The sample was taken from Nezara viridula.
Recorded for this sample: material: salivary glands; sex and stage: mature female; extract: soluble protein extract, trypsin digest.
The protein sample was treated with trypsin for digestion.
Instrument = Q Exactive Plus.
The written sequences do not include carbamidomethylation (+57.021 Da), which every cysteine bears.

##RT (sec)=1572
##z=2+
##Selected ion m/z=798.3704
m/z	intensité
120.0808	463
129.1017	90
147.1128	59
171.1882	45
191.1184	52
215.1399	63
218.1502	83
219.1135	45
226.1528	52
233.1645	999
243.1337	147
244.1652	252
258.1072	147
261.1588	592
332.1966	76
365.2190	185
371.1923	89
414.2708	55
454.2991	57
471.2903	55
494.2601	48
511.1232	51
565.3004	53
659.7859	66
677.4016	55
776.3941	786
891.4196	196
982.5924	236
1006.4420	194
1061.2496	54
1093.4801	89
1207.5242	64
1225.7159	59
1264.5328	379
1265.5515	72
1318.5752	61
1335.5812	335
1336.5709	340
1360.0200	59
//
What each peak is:
  147.1128 y1 +K
  218.1502 y2 +A
  365.2190 y3 +F
  494.2601 y4 +E
  565.3004 y5 +A
  776.3941 y7 +PN
  891.4196 y8 +D
  1006.4420 y9 +D
  1093.4801 y10 +S
  1207.5242 y11 +N
  1264.5328 y12 +G
  1335.5812 y13 +A
  261.1588 b2 +IF
  332.1966 b3 +A
  129.1017 y1-H2O
  659.7859 y13-NH3^2
  233.1645 a2
  191.1184 int. FA-CO
  219.1135 int. FA
  120.0808 imm. F
Possible identities:
1. IFAGNSDDPNAEFAK | very high
Chemical formula: C70H102N18O25
Calculated monoisotopic mass: 1594.7264 Da
Mass error: -0.1 ppm
Intensity explained: 71%
Backbone bonds with an ion: 12 of 14
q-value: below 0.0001
Source protein: RNA-binding protein 25 (NEZAVI_LOCUS2733, A0A9P0GXV1)
Precursor neutral mass: 1594.726 Da
Residues whose order the peaks leave open: I1-F2, P9-N10